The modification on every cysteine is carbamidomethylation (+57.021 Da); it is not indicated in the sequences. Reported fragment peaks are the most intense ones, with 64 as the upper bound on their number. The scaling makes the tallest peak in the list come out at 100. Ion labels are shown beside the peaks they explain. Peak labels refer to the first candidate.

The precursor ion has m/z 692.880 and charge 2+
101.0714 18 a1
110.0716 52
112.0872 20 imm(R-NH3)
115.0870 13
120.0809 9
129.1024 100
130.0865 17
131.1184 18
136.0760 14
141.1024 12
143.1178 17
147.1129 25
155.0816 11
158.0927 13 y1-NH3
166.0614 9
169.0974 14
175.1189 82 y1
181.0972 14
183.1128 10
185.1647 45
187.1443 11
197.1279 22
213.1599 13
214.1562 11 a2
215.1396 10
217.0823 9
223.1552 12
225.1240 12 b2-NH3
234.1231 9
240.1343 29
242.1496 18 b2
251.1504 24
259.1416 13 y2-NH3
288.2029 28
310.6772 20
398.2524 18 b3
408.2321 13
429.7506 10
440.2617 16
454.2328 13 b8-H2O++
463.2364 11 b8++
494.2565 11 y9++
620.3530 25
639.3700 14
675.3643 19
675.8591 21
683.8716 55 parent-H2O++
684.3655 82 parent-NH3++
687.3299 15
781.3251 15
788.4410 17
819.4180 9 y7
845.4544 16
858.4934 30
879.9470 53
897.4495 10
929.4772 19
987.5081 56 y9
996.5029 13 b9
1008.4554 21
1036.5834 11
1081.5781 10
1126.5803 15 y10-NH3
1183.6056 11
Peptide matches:
#1 QLRPACAQALTR, probability 99%
PTMs: only the fixed ones
Chemical formula: C57H101N21O17S
Calculated mass: 1383.7405 Da
Backbone bonds with an ion: 6 of 11
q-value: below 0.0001
Stretches of unproven order: Q1-L2, P4-A5, C6-Q8, L10-T11

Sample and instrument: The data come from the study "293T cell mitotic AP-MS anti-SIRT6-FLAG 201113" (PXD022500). The sample was prepared from Homo sapiens. Paclitaxel-arrested 293T cells lysed, anti-FLAG immunoprecipitation, SDS-PAGE, in-gel tryptic digestion; nano-LC C18 120 min gradient, Q Exactive HF-X DDA, ion trap CID MS/MS; Sequest HT/Proteome Discoverer and SAINT scoring. The digestion used trypsin. Dissociation method: HCD.